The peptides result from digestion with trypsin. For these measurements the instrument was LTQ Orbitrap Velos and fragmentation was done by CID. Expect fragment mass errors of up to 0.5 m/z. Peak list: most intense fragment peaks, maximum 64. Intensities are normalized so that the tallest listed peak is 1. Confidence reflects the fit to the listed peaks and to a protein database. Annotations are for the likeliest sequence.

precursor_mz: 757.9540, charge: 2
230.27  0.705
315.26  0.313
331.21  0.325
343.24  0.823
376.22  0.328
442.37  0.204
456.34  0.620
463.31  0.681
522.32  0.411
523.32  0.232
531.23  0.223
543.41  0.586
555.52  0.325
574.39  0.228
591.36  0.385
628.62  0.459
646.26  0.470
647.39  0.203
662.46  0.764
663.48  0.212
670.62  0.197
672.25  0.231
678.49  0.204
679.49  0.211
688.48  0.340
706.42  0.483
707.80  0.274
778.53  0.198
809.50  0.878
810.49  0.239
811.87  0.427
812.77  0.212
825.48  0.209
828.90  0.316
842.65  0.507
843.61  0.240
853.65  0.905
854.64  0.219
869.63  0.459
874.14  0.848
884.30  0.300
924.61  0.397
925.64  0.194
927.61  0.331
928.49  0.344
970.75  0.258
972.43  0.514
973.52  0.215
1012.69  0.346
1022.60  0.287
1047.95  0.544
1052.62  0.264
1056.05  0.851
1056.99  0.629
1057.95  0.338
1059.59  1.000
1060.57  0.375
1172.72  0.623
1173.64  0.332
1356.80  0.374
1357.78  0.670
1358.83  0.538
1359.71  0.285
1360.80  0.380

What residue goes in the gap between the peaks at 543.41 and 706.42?
The observed gap, 163.01, agrees with the residue mass of tyrosine (Y), 163.06.

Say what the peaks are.
y1 376.22
y2 463.31
y3 591.36
y4 662.46
y5 809.50
y6 972.43
y7 1059.59
y8 1172.72
b1 343.24
b2 456.34
b3 543.41
b4 706.42
b5 853.65
b6 924.61
b7 1052.62
y3-NH3 574.39
b4-H2O 688.48
a1 315.26
a4 678.49
y4 M+1 663.48
y5 M+1 810.49
b5 M+1 854.64
b6 M+1 925.64
y6 M+1 973.52
y7 M+1 1060.57
y8 M+1 1173.64

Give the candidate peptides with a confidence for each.
#1 [+229.1629]-LLSYFAQSK[+229.1629], 99%